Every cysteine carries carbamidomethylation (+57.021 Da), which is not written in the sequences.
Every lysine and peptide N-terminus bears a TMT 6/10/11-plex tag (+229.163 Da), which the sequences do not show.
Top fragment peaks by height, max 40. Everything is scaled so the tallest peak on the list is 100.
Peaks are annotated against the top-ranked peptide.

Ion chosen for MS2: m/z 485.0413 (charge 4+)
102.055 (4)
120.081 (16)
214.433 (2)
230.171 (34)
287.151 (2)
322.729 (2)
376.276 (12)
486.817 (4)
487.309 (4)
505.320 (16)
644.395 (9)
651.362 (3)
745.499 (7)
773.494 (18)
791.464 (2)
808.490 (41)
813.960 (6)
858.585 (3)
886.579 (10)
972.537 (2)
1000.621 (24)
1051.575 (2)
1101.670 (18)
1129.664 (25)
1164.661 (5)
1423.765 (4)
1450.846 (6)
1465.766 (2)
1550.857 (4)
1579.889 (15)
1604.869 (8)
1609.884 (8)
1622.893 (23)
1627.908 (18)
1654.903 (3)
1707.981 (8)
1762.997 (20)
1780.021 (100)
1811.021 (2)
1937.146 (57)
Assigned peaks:
y1 376.276
y2 505.320
y4 808.490
y6 1051.575
y7 1164.661
b2^2 322.729
b3 773.494
b4 886.579
b5 1000.621
b6 1129.664
y2-H2O 487.309
y3-NH3 644.395
y4-NH3 791.464
a3 745.499
a4 858.585
a6 1101.670
precursor 1937.146
imm(E) 102.055
imm(F) 120.081
whole tag 230.171
Rank 1: GKELNEFREK
Conf.: very high, 99%
Mods: only the fixed ones
Mass error: +0.5 ppm
Explained intensity: 56%
Backbone bonds with an ion: 7 of 9
Protein's organism: Homo sapiens
Measured neutral mass: 1936.136 Da
Residues whose order the peaks leave open: G1-K2, F7-R8

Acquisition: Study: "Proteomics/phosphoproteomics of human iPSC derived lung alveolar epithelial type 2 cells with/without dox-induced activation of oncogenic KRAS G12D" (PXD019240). Material from Homo sapiens was analysed. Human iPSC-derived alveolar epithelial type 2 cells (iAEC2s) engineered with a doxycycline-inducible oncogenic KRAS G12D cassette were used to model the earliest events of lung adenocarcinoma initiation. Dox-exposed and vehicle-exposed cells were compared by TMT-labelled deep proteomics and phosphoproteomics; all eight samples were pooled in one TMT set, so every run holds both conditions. Recorded for this sample: strain: iPSC line with NKX2-1 GFP and SFTPC tdTomato reporters; material: iPSC-derived alveolar epithelial type 2 cells; genotype: doxycycline-inducible KRAS G12D in AAVS1; extract: whole proteome; tmt mix: doxycycline vs vehicle. The digestion used trypsin. The instrument in this experiment was Q Exactive HF-X. Multiply charged fragments may be listed at their singly charged m/z, since the data were charge-deconvoluted.